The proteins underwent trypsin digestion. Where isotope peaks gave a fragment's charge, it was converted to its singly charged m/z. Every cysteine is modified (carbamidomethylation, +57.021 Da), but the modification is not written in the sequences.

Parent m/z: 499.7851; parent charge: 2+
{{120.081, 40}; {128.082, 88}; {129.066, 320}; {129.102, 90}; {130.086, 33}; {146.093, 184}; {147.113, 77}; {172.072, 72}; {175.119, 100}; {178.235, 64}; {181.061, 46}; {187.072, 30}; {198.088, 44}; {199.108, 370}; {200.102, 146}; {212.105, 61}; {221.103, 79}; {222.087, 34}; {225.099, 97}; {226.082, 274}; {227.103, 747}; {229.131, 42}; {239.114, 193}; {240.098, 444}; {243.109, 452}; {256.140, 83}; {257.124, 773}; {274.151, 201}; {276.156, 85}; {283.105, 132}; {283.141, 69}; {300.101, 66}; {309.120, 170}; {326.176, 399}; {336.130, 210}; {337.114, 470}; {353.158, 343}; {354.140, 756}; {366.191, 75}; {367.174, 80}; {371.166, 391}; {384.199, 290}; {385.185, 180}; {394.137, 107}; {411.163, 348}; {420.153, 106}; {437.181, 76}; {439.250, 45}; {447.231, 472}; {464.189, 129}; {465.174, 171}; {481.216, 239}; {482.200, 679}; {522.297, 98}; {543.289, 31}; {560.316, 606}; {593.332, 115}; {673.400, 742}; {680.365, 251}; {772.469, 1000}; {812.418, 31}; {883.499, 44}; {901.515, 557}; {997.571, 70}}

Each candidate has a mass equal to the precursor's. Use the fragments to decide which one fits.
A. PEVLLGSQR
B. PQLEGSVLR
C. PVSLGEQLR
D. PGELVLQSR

Answer: A

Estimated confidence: 99%
Annotation:
175.119  y1
199.108  a2
227.103  b2
447.231  y4
543.289  y5-NH3
560.316  y5
673.400  y6
772.469  y7
883.499  y8-H2O
901.515  y8